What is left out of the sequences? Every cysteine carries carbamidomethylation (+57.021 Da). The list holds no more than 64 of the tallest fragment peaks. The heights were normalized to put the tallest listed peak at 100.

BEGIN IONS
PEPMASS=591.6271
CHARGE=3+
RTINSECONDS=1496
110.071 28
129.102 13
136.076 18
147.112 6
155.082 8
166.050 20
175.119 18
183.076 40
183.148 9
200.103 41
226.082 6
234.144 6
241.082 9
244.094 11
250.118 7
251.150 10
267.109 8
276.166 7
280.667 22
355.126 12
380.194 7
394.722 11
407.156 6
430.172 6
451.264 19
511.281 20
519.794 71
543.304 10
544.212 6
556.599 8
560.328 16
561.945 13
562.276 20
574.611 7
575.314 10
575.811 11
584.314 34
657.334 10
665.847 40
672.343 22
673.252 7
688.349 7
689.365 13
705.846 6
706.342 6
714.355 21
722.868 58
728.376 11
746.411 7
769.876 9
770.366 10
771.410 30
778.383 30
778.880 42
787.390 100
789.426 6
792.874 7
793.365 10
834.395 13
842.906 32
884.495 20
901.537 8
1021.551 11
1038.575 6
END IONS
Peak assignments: 175.119 = y1, 276.166 = y2, 560.328 = y4, 280.667 = y4²⁺, 689.365 = y5, 394.722 = y6²⁺, 451.264 = y7²⁺, 1038.575 = y8, 519.794 = y8²⁺, 584.314 = y9²⁺, 665.847 = y10²⁺, 722.868 = y11²⁺, 787.390 = y12²⁺, 200.103 = b2, 543.304 = y4-NH3, 672.343 = y5-NH3, 771.410 = y6-NH3, 884.495 = y7-NH3, 1021.551 = y8-NH3, 511.281 = y8-NH3²⁺, 575.314 = y9-H2O²⁺, 657.334 = y10-NH3²⁺, 714.355 = y11-NH3²⁺, 778.383 = y12-H2O²⁺, 778.880 = y12-NH3²⁺, 842.906 = y13-NH3²⁺, 183.076 = b2-NH3, 226.082 = int(EN-H2O), 244.094 = int(EN), 251.150 = int(HL), 267.109 = int(EH), 380.194 = int(EHL), 407.156 = int(ENY), 430.172 = int(YEH), 544.212 = int(NYEH), 110.071 = immonium H, 136.076 = immonium Y, 575.811 = y9-H2O²⁺ isotope
Call: AQENYEHLVEQRTR
Posterior probability: 99%
Not ruled out: none found
Formula: C74H117N25O26
Bond coverage: 11 of 13
Neutral mass: 1771.859 Da
Order not fixed by the main ion series: A1-Q2, Q11-R12

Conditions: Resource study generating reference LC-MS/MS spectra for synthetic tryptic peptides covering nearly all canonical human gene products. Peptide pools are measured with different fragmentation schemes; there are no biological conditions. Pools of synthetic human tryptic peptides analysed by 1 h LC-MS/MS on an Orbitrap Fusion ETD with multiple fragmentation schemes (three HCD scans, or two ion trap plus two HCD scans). Conditions of this sample: run type: standard. Fragmentation technique: HCD. No biological sample was used; the peptides were synthesised.